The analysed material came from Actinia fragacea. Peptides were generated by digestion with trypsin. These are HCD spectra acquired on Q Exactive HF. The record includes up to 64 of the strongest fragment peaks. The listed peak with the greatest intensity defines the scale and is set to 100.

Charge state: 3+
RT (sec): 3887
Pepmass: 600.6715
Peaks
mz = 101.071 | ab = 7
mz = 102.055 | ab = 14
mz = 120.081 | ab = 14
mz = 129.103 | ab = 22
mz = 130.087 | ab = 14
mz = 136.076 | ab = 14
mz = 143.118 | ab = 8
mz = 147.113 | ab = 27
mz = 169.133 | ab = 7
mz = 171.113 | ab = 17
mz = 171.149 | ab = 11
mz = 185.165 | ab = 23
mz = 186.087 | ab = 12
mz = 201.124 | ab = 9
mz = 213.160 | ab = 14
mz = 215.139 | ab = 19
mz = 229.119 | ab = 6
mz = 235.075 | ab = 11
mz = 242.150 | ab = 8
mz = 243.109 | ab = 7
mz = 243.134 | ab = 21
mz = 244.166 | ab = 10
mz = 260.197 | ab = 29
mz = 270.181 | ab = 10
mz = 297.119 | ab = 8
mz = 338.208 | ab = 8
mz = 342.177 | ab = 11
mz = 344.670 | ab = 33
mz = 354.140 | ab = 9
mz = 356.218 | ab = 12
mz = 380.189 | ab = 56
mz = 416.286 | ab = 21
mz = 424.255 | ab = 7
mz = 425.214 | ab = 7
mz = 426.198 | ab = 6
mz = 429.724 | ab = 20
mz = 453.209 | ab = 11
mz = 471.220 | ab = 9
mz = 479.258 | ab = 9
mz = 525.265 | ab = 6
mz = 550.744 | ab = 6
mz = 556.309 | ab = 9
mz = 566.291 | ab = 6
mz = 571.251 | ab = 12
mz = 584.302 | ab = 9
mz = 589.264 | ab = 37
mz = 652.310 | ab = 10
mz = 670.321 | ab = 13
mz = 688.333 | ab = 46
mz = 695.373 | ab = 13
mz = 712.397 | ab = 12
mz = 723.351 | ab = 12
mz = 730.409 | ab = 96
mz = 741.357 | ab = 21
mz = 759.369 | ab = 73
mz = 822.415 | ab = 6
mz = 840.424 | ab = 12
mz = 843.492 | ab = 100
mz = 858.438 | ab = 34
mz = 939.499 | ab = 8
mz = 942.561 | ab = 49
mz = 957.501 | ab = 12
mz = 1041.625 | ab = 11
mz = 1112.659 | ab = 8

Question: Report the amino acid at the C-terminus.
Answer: K = lysine.

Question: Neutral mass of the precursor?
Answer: Applying (m/z − 1.00728) × 3 yields 1798.993 Da.

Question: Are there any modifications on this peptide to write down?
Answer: Yes, report oxidation on M1.

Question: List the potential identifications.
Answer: M(+15.99)STGPVVAVVLEGQGVIK
Chance of being right: 0.99

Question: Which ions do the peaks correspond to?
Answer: 101.071 = immonium Q, 102.055 = immonium E, 129.103 = y1-H2O, 130.087 = y1-NH3, 143.118 = int VA-CO, 147.113 = y1, 171.113 = int VA, 185.165 = int VL-CO, 186.087 = int GQ, 213.160 = int VL, 215.139 = int LE-CO, 235.075 = b2, 243.109 = int GQG, 243.134 = int LE, 260.197 = y2, 270.181 = int VVA, 342.177 = int GQGV, 416.286 = y4, 426.198 = b5-CH4SO, 525.265 = b6-CH4SO, 571.251 = b6-H2O, 589.264 = b6, 670.321 = b7-H2O, 688.333 = b7, 695.373 = b8-CH4SO, 712.397 = y7-H2O, 730.409 = y7, 741.357 = b8-H2O, 759.369 = b8, 840.424 = b9-H2O, 843.492 = y8, 858.438 = b9, 939.499 = b10-H2O, 942.561 = y9, 957.501 = b10, 1041.625 = y10, 1112.659 = y11

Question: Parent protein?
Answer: Nucleoside diphosphate kinase (LOC116296968, A0A6P8I8H1, Actinia tenebrosa), residues 69 to 86.

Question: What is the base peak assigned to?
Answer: mz=843.492; ion=y8; description=the last 8 residues (LEGQGVIK), charge 1+